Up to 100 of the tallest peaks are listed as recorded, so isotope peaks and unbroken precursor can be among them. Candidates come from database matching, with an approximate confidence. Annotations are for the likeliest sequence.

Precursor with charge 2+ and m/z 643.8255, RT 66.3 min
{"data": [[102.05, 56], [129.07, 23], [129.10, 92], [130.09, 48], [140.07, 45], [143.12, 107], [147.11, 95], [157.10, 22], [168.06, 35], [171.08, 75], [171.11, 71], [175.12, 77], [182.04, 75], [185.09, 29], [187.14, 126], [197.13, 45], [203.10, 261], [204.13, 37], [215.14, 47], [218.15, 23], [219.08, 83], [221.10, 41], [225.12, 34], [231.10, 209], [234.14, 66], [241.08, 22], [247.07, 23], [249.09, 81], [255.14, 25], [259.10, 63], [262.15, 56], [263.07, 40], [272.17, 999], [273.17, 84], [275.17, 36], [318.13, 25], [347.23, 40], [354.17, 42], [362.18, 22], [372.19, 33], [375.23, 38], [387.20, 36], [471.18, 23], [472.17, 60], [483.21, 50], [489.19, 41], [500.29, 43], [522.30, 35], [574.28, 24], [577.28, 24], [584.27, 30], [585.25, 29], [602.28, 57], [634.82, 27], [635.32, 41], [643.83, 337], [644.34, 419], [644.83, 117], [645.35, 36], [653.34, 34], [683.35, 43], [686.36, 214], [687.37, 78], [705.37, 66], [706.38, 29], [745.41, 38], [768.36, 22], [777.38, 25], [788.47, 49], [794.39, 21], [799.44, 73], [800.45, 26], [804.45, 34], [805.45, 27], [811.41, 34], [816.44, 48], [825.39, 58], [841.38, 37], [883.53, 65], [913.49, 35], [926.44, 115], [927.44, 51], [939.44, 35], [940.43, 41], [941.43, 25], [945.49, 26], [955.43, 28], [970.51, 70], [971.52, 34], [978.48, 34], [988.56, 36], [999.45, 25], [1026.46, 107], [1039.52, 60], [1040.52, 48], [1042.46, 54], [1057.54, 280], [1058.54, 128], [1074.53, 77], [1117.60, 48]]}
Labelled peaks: 102.05 immonium E, 129.10 y1-H2O, 130.09 y1-NH3, 147.11 y1, 197.13 a2, 225.12 b2, 234.14 y2, 347.23 y3, 354.17 b3, 483.21 b4, 577.28 y5, 634.82 prec-H2O²⁺, 635.32 prec-NH3²⁺, 643.83 prec²⁺, 705.37 y6, 804.45 y7, 805.45 y7 13C, 825.39 b7, 940.43 b8, 941.43 b8 13C
Interpretation: [Gln->pyro-Glu]-QLEEVKDDLSK (confidence 90%)
Chemical formula: C55H91N13O22 | Precursor error: -2.9 ppm | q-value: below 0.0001 | Neutral mass: 1285.636 Da | Stretches of unproven order: Q1-L2
Apparently also in the isolation window: DM[Oxidation]SNGDMFLSR (2+, m/z 644.77): 175.12 y1, 262.15 y2, 263.07 b2, 375.23 y3, 522.30 y4, 653.34 y5, 939.44 y8, 1026.46 y9

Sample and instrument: Digestion: trypsin. Instrument and fragmentation method: Orbitrap Exploris 480, HCD.